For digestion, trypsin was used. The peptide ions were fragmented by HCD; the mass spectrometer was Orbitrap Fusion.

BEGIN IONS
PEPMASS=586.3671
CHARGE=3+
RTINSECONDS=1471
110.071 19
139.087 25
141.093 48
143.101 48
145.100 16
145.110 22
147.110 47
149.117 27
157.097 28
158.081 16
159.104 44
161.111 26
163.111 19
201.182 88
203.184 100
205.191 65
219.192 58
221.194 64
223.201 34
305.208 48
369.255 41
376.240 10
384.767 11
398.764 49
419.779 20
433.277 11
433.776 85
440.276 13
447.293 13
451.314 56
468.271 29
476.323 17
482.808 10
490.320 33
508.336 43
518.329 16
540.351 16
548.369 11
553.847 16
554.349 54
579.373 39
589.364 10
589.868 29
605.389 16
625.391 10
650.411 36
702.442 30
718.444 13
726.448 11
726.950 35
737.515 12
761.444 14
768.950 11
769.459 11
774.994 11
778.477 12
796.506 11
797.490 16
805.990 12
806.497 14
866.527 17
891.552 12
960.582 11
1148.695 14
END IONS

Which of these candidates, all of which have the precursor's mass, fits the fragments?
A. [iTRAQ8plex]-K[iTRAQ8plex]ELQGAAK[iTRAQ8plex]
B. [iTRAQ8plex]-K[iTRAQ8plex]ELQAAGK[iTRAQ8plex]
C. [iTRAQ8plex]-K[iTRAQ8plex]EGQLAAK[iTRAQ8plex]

Which one? B, [iTRAQ8plex]-K[iTRAQ8plex]ELQAAGK[iTRAQ8plex].

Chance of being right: 99%
Assigned peaks: 451.314 [y1 +K[iTRAQ8plex]] | 508.336 [y2 +G] | 579.373 [y3 +A] | 650.411 [y4 +A] | 778.477 [y5 +Q] | 891.552 [y6 +L] | 737.515 [b1 +[iTRAQ8plex]-K[iTRAQ8plex]] | 369.255 [b1^2] | 433.776 [b2^2 +E] | 490.320 [b3^2 +L] | 554.349 [b4^2 +Q] | 589.868 [b5^2 +A] | 625.391 [b6^2 +A] | 761.444 [y5-17]